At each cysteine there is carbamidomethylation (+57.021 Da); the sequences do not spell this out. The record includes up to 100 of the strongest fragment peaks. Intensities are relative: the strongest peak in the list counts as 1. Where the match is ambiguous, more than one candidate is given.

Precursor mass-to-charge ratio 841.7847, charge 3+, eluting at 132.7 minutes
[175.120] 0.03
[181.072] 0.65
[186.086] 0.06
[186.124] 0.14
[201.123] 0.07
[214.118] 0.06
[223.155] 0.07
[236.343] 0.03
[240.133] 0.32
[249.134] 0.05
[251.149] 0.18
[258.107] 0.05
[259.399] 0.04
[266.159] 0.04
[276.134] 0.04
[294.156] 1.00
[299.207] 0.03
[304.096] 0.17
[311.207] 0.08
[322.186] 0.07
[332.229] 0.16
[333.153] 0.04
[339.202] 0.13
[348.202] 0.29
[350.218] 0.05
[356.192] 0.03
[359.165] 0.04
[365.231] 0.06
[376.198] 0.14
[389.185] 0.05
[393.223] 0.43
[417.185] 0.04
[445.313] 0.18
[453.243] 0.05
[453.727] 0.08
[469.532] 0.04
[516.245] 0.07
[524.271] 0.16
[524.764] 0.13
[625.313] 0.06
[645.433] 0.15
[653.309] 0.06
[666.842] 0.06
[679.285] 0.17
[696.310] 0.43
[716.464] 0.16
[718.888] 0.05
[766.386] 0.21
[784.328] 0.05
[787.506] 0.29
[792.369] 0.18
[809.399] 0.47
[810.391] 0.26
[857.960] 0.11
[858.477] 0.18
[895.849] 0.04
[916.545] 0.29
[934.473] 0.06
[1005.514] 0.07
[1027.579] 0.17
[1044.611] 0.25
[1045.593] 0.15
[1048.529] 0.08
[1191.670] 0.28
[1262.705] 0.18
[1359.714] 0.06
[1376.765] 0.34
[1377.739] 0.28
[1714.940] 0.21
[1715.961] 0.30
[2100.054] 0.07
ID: (+43.01)-HLVMGDIPAAVNAFQEAASLLGKK
Estimated probability: 0.99
PTMs: carbamylation on the N-terminus
Molecular formula: C112H183N31O33S
Monoisotopic mass: 2522.3315 Da
Intensity explained: 68%
Cleavages seen: 18 of 23
From protein: Nuclear autoantigenic sperm protein (NASP, P49321)
Protein's organism: Homo sapiens
Assignments: b1+ = 181.072, int. NA = 186.086, int. GK = 186.124, int. SL = 201.123, int. VN = 214.118, int. PAA = 240.133, int. QE = 258.107, a2+ = 266.159, int. FQ = 276.134, b2+ = 294.156, int. LGK = 299.207, int. MGD = 304.096, y3+ = 332.229, int. NAF = 333.153, int. PAAV = 339.202, y7-NH3++ = 350.218, int. AAVN = 356.192, a3+ = 365.231, b3+ = 393.223, y4+ = 445.313, int. PAAVN = 453.243, b8++ = 453.727, b4+ = 524.271, b10++ = 524.764, y6+ = 645.433, b13++ = 666.842, b6+ = 696.310, y7+ = 716.464, y8+ = 787.506, b7+ = 809.399, y9+ = 916.545, y10-NH3+ = 1027.579, y10+ = 1044.611, b10+ = 1048.529, y11+ = 1191.670, y12+ = 1262.705, y13-NH3+ = 1359.714, y13+ = 1376.765, y17+ = 1714.940

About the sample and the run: The sample comes from Homo sapiens. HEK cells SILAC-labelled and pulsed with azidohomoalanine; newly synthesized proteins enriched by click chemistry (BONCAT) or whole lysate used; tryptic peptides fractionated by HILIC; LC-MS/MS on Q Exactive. Experimental condition: material: cultured cells; fraction: HILIC fraction 12. Proteolytic enzyme: trypsin. Acquired with HCD fragmentation.